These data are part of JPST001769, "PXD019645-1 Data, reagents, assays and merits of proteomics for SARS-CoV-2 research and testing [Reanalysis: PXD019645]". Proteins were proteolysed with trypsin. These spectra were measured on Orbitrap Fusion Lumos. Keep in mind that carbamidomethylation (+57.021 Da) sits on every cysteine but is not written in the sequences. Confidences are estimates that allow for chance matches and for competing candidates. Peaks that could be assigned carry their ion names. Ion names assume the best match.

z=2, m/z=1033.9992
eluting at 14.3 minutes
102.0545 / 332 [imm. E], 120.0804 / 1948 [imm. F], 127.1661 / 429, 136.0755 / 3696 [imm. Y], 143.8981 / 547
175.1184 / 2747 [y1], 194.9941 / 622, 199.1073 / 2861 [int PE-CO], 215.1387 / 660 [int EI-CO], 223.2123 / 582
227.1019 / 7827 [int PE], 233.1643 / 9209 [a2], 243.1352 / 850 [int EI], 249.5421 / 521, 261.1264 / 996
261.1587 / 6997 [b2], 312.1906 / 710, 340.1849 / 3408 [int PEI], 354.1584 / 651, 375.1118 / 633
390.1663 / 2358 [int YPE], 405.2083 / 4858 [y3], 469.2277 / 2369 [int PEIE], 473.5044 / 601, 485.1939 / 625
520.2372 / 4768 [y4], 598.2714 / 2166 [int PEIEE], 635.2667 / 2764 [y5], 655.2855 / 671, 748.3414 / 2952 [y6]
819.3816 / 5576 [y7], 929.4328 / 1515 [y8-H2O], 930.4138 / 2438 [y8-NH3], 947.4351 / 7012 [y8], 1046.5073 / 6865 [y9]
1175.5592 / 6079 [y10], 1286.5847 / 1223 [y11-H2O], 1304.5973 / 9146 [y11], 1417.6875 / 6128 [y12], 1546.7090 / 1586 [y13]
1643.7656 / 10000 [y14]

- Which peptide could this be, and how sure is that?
  - IFYPEIEEVQALDDTER [near certain]

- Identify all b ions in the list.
  b2.

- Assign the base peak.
  mz=1643.7656; ion=y14; description=the last 14 residues (PEIEEVQALDDTER), charge 1+